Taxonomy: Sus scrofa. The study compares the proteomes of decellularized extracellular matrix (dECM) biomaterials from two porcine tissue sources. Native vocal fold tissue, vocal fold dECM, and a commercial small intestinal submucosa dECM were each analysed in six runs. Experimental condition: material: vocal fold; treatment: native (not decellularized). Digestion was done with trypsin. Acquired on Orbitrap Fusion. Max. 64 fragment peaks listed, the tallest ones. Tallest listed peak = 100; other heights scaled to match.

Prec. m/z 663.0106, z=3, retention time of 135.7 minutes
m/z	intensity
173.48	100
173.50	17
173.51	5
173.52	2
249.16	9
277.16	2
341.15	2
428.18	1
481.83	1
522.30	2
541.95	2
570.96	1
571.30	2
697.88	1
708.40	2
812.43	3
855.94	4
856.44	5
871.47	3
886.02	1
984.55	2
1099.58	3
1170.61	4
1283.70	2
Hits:
  YISPDQLADLYK(+58.01)SFIR - 0.75
  anything else - 0.25
Precursor neutral mass: 1986.010 Da
Ions assigned:
249.16 a2
856.44 y14²⁺ iso1
1170.61 y9
855.94 y14²⁺
1099.58 y8
812.43 y13²⁺
871.47 y6
708.40 y5
277.16 b2
1283.70 y10
541.95 y13³⁺
984.55 y7
341.15 internal PDQ
522.30 y4
571.30 y14³⁺ iso1
570.96 y14³⁺
428.18 internal SPDQ
697.88 y11-NH3²⁺